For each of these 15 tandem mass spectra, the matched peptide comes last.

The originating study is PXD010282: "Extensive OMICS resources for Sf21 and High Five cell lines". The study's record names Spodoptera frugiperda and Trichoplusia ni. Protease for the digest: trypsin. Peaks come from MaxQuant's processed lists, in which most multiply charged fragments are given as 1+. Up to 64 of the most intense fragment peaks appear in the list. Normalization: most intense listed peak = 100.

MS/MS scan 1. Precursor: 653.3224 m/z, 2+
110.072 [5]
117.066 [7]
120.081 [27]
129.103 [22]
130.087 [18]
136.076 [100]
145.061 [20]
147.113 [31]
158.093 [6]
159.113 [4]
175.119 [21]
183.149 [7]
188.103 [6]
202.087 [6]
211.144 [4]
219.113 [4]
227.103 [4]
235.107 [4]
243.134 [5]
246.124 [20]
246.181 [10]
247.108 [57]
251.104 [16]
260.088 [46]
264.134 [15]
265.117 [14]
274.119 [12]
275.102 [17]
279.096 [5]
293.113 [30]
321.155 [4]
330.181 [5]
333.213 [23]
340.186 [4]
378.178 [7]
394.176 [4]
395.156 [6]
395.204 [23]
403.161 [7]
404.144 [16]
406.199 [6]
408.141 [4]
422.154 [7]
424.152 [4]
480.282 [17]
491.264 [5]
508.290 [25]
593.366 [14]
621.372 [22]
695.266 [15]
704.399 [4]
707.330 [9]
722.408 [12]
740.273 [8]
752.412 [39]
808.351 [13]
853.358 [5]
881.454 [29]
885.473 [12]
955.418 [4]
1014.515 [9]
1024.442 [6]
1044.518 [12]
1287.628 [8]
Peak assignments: 147.113 = y1, 246.181 = y2, 333.213 = y3, 480.282 = y4, 593.366 = y5, 722.408 = y6, 885.473 = y7, 1014.515 = y8, 129.103 = y1-H2O, 130.087 = y1-NH3, 704.399 = y6-H2O, 274.119 = b2-H2O, 275.102 = b2-NH3, 403.161 = b3-H2O, 404.144 = b3-NH3, 695.266 = b5-H2O, 808.351 = b6-H2O, 955.418 = b7-H2O, 264.134 = a2, 235.107 = FS internal, 243.134 = EL internal, 265.117 = YE-CO internal, 293.113 = YE internal, 406.199 = YEL internal, 422.154 = EYE internal, 120.081 = Imm-F, 136.076 = Imm-Y
Likeliest peptide: QYEYELFSVK
Certainty: confident
Other possibilities: none found

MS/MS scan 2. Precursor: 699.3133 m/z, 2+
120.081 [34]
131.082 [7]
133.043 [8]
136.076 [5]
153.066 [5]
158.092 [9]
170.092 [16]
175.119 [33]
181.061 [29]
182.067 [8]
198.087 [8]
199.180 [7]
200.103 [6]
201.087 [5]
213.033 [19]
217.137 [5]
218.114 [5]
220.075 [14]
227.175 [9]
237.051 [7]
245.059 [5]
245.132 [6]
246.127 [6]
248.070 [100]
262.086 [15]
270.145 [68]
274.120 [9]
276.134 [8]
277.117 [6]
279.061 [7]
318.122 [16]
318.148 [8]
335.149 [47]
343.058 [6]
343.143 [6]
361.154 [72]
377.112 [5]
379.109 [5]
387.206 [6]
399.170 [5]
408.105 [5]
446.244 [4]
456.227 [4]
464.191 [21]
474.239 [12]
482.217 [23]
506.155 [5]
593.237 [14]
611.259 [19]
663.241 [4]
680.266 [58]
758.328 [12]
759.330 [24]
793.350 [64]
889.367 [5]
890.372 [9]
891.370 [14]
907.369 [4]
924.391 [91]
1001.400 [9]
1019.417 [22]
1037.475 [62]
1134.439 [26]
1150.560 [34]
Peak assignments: 175.119 = y1, 335.149 = y2, 464.191 = y3, 593.237 = y4, 680.266 = y5, 793.350 = y6, 924.391 = y7, 1037.475 = y8, 1150.560 = y9, 248.070 = b2, 361.154 = b3, 474.239 = b4, 158.092 = y1-NH3, 318.122 = y2-NH3, 663.241 = y5-NH3, 907.369 = y7-NH3, 343.143 = b3-H2O, 456.227 = b4-H2O, 220.075 = a2, 446.244 = a4, 199.180 = LL-CO internal, 217.137 = LM-CO internal, 227.175 = LL internal, 245.132 = LM internal, 246.127 = C[Carbamidomethyl]L-CO internal, 274.120 = C[Carbamidomethyl]L internal, 387.206 = C[Carbamidomethyl]LL internal, 506.155 = SEEC[Carbamidomethyl] internal, 133.043 = Imm-C(cam)
Likeliest peptide: SC[Carbamidomethyl]LLMLSEEC[Carbamidomethyl]R
Certainty: confident
Other possibilities: none found

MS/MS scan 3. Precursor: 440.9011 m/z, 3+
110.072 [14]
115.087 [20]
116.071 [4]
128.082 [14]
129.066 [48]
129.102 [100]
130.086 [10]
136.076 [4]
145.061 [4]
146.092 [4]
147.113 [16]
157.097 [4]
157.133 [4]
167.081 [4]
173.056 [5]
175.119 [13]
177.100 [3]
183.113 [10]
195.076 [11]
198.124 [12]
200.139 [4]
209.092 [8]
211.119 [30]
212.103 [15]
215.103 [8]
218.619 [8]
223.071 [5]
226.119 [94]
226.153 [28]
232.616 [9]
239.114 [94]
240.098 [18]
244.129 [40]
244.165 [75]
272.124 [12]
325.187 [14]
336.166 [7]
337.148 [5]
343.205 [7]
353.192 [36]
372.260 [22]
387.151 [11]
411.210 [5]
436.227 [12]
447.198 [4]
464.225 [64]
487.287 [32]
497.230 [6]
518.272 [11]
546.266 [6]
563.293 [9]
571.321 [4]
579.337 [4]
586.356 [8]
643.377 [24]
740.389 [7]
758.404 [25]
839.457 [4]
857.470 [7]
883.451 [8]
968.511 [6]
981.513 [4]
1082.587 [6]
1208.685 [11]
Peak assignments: 147.113 = y1, 244.165 = y2, 372.260 = y3, 487.287 = y4, 586.356 = y5, 643.377 = y6, 240.098 = b2, 337.148 = b3, 129.102 = y1-H2O, 130.086 = y1-NH3, 226.153 = y2-H2O, 740.389 = y7-NH3, 839.457 = y8-NH3, 223.071 = b2-NH3, 447.198 = b4-H2O, 546.266 = b5-H2O, 212.103 = a2, 272.124 = GVD internal, 325.187 = PQV internal
Likeliest peptide: [Gln->pyro-Glu]-QQPQVNGVDKPK
Certainty: confident
Other possibilities: none found

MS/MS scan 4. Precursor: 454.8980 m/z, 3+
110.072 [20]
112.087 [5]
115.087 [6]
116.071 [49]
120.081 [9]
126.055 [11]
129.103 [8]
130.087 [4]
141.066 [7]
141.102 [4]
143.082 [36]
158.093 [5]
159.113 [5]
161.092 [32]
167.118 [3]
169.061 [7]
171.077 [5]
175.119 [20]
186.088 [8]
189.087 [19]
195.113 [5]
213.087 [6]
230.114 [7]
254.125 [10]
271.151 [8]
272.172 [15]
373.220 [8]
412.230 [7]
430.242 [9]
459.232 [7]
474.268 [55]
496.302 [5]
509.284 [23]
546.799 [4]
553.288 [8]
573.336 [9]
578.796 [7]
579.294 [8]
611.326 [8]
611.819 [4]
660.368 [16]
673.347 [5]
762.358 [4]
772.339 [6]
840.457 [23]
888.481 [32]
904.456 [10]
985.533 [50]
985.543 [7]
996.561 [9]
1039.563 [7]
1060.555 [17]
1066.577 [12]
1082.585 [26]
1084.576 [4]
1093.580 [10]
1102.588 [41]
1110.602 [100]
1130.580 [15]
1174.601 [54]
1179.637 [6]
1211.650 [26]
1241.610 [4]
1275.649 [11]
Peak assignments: 175.119 = y1, 272.172 = y2, 373.220 = y3, 474.268 = y4, 573.336 = y5, 660.368 = y6, 904.456 = y8, 1060.555 = y9, 1174.601 = y10, 1275.649 = y11, 189.087 = b2, 459.232 = b4, 158.093 = y1-NH3, 840.457 = y8-CH4SO, 996.561 = y9-CH4SO, 1110.602 = y10-CH4SO, 578.796 = y10-H2O++, 579.294 = y10-NH3++, 1211.650 = y11-CH4SO, 171.077 = b2-H2O, 772.339 = b7-H2O, 161.092 = a2, 112.087 = Imm-R-NH3
Likeliest peptide: STNRPM[Oxidation]SVTTPR
Certainty: confident
Other possibilities: none found

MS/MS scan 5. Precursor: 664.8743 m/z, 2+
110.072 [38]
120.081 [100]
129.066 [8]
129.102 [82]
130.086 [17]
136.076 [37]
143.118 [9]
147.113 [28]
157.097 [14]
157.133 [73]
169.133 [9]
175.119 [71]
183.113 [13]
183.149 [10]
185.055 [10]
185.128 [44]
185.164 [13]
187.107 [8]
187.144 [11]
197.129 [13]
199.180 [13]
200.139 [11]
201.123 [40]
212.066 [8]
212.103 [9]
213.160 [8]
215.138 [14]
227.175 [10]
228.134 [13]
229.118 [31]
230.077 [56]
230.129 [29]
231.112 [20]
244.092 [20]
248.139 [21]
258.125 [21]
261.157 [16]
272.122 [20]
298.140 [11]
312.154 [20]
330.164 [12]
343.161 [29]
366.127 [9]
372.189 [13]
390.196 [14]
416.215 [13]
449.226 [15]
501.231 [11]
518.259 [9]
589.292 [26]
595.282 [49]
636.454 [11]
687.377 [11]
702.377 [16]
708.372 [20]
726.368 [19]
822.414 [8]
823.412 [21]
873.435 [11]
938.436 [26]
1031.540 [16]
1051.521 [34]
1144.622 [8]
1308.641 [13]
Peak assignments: 147.113 = y1, 261.157 = y2, 390.196 = y3, 518.259 = y4, 589.292 = y5, 702.377 = y6, 1031.540 = y9, 1144.622 = y10, 185.128 = b2, 129.102 = y1-H2O, 130.086 = y1-NH3, 372.189 = y3-H2O, 501.231 = y4-NH3, 157.133 = a2, 312.154 = LDT-H2O internal, 330.164 = LDT internal
Likeliest peptide: AILDTLLAQENK
Certainty: confident
Other possibilities: none found

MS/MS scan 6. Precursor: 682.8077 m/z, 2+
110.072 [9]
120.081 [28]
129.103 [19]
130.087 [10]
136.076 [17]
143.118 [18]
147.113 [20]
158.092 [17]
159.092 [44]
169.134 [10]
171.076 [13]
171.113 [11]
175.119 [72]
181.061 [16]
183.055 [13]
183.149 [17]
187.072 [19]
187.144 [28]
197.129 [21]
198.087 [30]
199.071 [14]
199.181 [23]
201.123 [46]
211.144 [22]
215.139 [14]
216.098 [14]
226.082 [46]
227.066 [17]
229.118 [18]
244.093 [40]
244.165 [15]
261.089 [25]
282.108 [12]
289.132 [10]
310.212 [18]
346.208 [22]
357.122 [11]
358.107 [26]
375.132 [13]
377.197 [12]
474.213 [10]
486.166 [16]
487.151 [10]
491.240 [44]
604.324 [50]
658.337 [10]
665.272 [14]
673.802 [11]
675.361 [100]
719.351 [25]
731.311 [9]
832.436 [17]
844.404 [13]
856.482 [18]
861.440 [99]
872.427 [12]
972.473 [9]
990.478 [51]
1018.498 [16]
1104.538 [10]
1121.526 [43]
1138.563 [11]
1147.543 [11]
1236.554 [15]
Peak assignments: 175.119 = y1, 377.197 = y3, 491.240 = y4, 604.324 = y5, 675.361 = y6, 861.440 = y7, 990.478 = y8, 1121.526 = y9, 1236.554 = y10, 244.093 = b2, 375.132 = b3, 158.092 = y1-NH3, 289.132 = y2-NH3, 474.213 = y4-NH3, 658.337 = y6-NH3, 972.473 = y8-H2O, 226.082 = b2-H2O, 227.066 = b2-NH3, 357.122 = b3-H2O, 358.107 = b3-NH3, 486.166 = b4-H2O, 487.151 = b4-NH3, 216.098 = a2, 673.802 = parent-H2O++, 261.089 = ME internal, 159.092 = Imm-W
Likeliest peptide: QDMEWAINAMR
Certainty: confident
Other possibilities: none found

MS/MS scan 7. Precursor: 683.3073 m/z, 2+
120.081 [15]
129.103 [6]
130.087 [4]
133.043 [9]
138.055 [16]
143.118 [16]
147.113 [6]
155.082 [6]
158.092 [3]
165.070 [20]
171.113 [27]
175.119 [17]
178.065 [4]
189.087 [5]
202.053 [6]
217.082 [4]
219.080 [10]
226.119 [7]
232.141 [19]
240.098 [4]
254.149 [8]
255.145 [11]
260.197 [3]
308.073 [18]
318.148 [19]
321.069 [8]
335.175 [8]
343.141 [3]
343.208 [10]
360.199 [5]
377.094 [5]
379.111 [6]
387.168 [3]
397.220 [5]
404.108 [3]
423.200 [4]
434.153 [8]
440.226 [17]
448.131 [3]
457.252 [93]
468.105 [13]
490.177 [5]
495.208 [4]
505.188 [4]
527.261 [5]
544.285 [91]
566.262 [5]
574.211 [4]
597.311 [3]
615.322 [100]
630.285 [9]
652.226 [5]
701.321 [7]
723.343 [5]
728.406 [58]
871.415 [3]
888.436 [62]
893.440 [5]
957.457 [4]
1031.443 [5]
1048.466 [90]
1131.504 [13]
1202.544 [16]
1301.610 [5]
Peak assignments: 175.119 = y1, 232.141 = y2, 360.199 = y3, 457.252 = y4, 544.285 = y5, 615.322 = y6, 728.406 = y7, 888.436 = y8, 1048.466 = y9, 171.113 = b2, 318.148 = b3, 158.092 = y1-NH3, 440.226 = y4-NH3, 527.261 = y5-NH3, 597.311 = y6-H2O, 871.415 = y8-NH3, 1031.443 = y9-NH3, 1131.504 = y10-CH4SO, 1202.544 = y11-CH4SO, 254.149 = b3-CH4SO, 574.211 = b5-CH4SO, 143.118 = a2, 219.080 = AM[Oxidation] internal, 226.119 = PQ internal, 308.073 = M[Oxidation]C[Carbamidomethyl] internal, 321.069 = C[Carbamidomethyl]C[Carbamidomethyl] internal, 379.111 = AM[Oxidation]C[Carbamidomethyl] internal, 434.153 = C[Carbamidomethyl]C[Carbamidomethyl]L internal, 468.105 = M[Oxidation]C[Carbamidomethyl]C[Carbamidomethyl] internal, 505.188 = C[Carbamidomethyl]C[Carbamidomethyl]LA internal, 133.043 = Imm-C(cam)
Likeliest peptide: VAM[Oxidation]C[Carbamidomethyl]C[Carbamidomethyl]LASPQGR
Certainty: confident
Other possibilities: none found

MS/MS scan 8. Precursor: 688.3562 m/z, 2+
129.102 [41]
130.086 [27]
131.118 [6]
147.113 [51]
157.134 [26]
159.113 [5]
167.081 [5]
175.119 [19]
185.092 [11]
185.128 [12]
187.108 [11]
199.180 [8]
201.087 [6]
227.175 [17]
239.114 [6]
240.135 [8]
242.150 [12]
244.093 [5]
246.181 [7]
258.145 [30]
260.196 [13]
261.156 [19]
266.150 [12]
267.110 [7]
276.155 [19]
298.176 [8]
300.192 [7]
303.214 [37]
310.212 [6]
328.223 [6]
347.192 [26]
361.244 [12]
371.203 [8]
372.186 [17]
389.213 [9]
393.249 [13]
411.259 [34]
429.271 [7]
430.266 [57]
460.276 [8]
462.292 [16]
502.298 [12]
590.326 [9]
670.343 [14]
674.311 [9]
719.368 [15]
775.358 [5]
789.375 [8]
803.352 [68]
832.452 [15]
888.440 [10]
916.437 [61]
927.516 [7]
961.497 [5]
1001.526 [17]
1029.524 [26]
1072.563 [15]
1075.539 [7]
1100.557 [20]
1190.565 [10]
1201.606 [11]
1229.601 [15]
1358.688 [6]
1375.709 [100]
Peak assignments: 147.113 = y1, 276.155 = y2, 347.192 = y3, 460.276 = y4, 674.311 = b6, 803.352 = b7, 916.437 = b8, 1029.524 = b9, 1100.557 = b10, 1229.601 = b11, 129.102 = y1-H2O, 130.086 = y1-NH3, 258.145 = y2-H2O, 775.358 = a7, 888.440 = a8, 1001.526 = a9, 1072.563 = a10, 1201.606 = a11, 1375.709 = parent
Likeliest peptide: RSEETAELLAEK
Certainty: confident
Other possibilities: none found

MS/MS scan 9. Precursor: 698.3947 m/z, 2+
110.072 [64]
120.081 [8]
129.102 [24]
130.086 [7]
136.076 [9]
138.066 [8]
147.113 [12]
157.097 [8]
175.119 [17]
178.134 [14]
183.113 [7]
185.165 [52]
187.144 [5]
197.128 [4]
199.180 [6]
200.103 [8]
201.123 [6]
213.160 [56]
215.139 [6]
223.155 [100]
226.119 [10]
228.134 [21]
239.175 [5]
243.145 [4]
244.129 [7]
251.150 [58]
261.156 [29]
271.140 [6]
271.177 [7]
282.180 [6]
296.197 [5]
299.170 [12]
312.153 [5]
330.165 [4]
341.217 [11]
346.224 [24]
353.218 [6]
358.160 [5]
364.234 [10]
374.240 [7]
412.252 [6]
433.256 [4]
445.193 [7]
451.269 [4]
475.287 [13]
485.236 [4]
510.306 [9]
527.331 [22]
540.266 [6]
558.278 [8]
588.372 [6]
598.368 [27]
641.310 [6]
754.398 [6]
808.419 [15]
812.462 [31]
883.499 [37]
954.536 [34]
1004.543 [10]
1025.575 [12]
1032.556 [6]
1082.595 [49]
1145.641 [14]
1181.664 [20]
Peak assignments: 147.113 = y1, 261.156 = y2, 374.240 = y3, 475.287 = y4, 588.372 = y5, 1032.556 = y9, 1145.641 = y10, 251.150 = b2, 364.234 = b3, 451.269 = b4, 808.419 = b7, 129.102 = y1-H2O, 130.086 = y1-NH3, 243.145 = y2-H2O, 244.129 = y2-NH3, 346.224 = b3-H2O, 433.256 = b4-H2O, 1004.543 = b9-H2O, 223.155 = a2, 312.153 = SIE-H2O internal, 330.165 = SIE internal, 358.160 = IED internal, 445.193 = SIED internal, 110.072 = Imm-H
Likeliest peptide: HIISIEDITINK
Certainty: confident
Other possibilities: none found

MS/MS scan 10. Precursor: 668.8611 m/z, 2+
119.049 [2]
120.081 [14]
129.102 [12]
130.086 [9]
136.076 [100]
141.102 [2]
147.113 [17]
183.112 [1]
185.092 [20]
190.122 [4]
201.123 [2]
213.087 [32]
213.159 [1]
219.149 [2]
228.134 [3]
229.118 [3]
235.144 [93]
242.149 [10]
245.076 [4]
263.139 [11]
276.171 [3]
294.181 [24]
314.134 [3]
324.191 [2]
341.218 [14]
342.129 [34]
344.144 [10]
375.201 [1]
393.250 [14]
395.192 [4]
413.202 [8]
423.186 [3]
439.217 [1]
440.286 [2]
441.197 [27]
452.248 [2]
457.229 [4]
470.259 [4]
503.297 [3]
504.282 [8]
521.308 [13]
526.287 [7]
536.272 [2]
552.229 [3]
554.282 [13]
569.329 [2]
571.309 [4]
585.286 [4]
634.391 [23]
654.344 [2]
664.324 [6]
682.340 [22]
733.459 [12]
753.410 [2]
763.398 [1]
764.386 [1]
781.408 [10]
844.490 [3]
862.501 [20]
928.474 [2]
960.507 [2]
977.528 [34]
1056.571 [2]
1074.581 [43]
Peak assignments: 147.113 = y1, 294.181 = y2, 393.250 = y3, 521.308 = y4, 634.391 = y5, 733.459 = y6, 862.501 = y7, 977.528 = y8, 1074.581 = y9, 263.139 = b2, 129.102 = y1-H2O, 130.086 = y1-NH3, 276.171 = y2-H2O, 503.297 = y4-H2O, 504.282 = y4-NH3, 844.490 = y7-H2O, 960.507 = y8-NH3, 1056.571 = y9-H2O, 235.144 = a2, 185.092 = PD-CO internal, 201.123 = EV-CO internal, 213.087 = PD internal, 213.159 = VL internal, 228.134 = QV internal, 229.118 = EV internal, 242.149 = LQ internal, 245.076 = DE internal, 341.218 = VLQ internal, 342.129 = PDE internal, 344.144 = DEV internal, 375.201 = QVF internal, 440.286 = VLQV internal, 441.197 = VPDE internal, 457.229 = DEVL internal, 470.259 = EVLQ internal, 554.282 = PDEVL internal, 682.340 = PDEVLQ internal, 120.081 = Imm-F, 136.076 = Imm-Y
Likeliest peptide: YVPDEVLQVFK
Certainty: confident
Other possibilities: none found

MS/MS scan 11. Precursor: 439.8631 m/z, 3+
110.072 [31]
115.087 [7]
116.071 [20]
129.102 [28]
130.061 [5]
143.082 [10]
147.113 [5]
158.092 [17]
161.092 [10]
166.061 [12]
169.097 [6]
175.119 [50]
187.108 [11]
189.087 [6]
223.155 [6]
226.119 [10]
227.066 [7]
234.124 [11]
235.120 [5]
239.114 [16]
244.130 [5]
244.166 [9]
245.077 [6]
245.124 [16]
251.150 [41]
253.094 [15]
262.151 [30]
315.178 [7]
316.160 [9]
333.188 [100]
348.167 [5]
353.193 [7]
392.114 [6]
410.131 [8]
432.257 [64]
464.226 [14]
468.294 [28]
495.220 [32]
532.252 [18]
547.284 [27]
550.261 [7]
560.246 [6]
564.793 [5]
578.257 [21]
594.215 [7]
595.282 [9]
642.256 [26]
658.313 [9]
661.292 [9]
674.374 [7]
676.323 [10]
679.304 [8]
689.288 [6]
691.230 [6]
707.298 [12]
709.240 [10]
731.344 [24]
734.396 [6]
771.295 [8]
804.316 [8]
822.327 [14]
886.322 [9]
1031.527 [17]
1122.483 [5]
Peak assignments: 175.119 = y1, 262.151 = y2, 333.188 = y3, 432.257 = y4, 547.284 = y5, 676.323 = y6, 251.150 = b2, 495.220 = b4, 642.256 = b5, 771.295 = b6, 886.322 = b7, 158.092 = y1-NH3, 245.124 = y2-NH3, 315.178 = y3-H2O, 316.160 = y3-NH3, 658.313 = y6-H2O, 348.167 = b3-H2O, 578.257 = b5-CH4SO, 707.298 = b6-CH4SO, 822.327 = b7-CH4SO, 223.155 = a2, 227.066 = DE-H2O internal, 245.077 = DE internal, 253.094 = HD internal, 392.114 = DEM[Oxidation] internal, 110.072 = Imm-H
Likeliest peptide: LHDEM[Oxidation]EDVASR
Certainty: confident
Other possibilities: none found

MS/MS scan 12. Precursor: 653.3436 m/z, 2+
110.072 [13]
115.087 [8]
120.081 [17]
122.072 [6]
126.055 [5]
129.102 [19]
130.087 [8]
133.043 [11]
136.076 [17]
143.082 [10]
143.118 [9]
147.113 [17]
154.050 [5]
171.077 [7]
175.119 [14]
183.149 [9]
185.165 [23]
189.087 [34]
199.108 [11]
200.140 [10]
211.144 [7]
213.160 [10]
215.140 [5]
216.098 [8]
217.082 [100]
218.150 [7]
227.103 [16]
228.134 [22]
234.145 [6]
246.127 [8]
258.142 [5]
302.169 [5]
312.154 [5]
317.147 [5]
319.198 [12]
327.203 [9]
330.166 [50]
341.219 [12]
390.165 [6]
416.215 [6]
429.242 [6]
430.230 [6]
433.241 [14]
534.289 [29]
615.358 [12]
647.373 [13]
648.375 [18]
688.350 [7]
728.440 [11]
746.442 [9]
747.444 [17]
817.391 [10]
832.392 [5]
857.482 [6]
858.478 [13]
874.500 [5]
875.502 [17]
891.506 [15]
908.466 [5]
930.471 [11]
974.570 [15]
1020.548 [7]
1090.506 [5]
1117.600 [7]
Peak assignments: 175.119 = y1, 615.358 = y6, 728.440 = y7, 891.506 = y8, 1020.548 = y9, 1117.600 = y10, 189.087 = b2, 171.077 = b2-H2O, 258.142 = a3, 136.076 = Imm-Y
Likeliest peptide: TSPEYLANLAAR
Certainty: confident
Other possibilities: none found

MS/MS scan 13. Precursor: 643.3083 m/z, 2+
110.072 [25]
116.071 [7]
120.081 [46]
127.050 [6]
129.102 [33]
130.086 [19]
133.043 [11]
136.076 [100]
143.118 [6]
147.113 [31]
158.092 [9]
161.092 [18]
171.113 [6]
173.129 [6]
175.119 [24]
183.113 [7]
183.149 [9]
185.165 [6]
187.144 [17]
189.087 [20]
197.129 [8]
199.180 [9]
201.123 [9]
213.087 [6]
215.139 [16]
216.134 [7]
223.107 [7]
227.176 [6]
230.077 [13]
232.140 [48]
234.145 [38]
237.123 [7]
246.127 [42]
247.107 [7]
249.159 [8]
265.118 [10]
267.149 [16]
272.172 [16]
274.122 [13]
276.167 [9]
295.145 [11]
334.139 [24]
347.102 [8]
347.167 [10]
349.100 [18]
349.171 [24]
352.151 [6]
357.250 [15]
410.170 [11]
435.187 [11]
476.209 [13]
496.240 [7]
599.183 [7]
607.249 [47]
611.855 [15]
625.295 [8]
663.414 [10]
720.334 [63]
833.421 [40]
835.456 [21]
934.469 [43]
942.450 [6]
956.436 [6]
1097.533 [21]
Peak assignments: 175.119 = y1, 232.140 = y2, 347.167 = y3, 476.209 = y4, 607.249 = y5, 720.334 = y6, 833.421 = y7, 934.469 = y8, 1097.533 = y9, 189.087 = b2, 352.151 = b3, 158.092 = y1-NH3, 334.139 = b3-H2O, 435.187 = b4-H2O, 161.092 = a2, 187.144 = TL-CO internal, 197.129 = TL-H2O internal, 199.180 = LL-CO internal, 215.139 = TL internal, 227.176 = LL internal, 237.123 = YT-CO internal, 247.107 = YT-H2O internal, 265.118 = YT internal, 136.076 = Imm-Y
Likeliest peptide: TSYTLLMEDGR
Certainty: confident
Other possibilities: none found

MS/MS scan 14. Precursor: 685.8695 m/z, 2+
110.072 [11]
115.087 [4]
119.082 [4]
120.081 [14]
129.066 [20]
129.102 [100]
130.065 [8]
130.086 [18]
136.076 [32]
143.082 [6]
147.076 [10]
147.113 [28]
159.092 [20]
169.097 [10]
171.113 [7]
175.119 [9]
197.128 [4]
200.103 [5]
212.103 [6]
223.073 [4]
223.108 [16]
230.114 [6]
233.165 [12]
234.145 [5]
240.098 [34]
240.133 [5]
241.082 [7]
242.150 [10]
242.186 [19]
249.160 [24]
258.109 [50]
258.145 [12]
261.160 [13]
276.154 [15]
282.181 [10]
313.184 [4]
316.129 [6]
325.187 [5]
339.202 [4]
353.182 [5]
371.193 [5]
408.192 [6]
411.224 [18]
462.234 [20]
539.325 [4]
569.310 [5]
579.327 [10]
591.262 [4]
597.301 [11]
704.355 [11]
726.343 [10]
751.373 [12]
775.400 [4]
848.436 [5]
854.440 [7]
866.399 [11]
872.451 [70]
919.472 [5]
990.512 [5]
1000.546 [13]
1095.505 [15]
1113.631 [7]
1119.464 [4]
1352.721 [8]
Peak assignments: 147.113 = y1, 276.154 = y2, 462.234 = y3, 704.355 = y5, 775.400 = y6, 872.451 = y7, 1000.546 = y8, 1113.631 = y9, 258.109 = b2, 371.193 = b3, 129.102 = y1-H2O, 130.086 = y1-NH3, 258.145 = y2-H2O, 854.440 = y7-H2O, 240.098 = b2-H2O, 241.082 = b2-NH3, 353.182 = b3-H2O, 325.187 = b6-H2O++, 230.114 = a2, 282.181 = PAL internal, 411.224 = PALE internal, 597.301 = PALEW internal, 726.343 = PALEWE internal, 159.092 = Imm-W
Likeliest peptide: EQLKPALEWEK
Certainty: confident
Other possibilities: none found

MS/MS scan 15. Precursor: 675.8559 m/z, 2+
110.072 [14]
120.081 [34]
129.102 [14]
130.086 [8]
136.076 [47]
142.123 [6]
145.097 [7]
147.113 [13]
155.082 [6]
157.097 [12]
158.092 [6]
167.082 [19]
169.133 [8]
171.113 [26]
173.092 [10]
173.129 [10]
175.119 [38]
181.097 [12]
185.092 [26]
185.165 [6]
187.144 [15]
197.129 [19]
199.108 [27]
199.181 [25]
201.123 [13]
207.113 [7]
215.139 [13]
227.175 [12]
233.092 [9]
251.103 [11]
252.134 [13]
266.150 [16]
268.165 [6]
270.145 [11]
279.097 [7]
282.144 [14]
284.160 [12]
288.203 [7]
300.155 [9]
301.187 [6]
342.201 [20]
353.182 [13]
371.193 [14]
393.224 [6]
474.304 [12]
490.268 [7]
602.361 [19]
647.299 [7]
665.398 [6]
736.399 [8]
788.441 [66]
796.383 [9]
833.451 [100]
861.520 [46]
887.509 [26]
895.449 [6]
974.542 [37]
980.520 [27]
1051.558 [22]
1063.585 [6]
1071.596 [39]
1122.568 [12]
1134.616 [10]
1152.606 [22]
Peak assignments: 175.119 = y1, 393.224 = y3, 736.399 = y6, 833.451 = y7, 980.520 = y8, 1051.558 = y9, 1152.606 = y10, 199.108 = b2, 300.155 = b3, 371.193 = b4, 158.092 = y1-NH3, 181.097 = b2-H2O, 282.144 = b3-H2O, 353.182 = b4-H2O, 171.113 = a2, 252.134 = PTA-H2O internal, 270.145 = PTA internal, 120.081 = Imm-F
Likeliest peptide: TPTAFPTLEFAR
Certainty: confident
Other possibilities: none found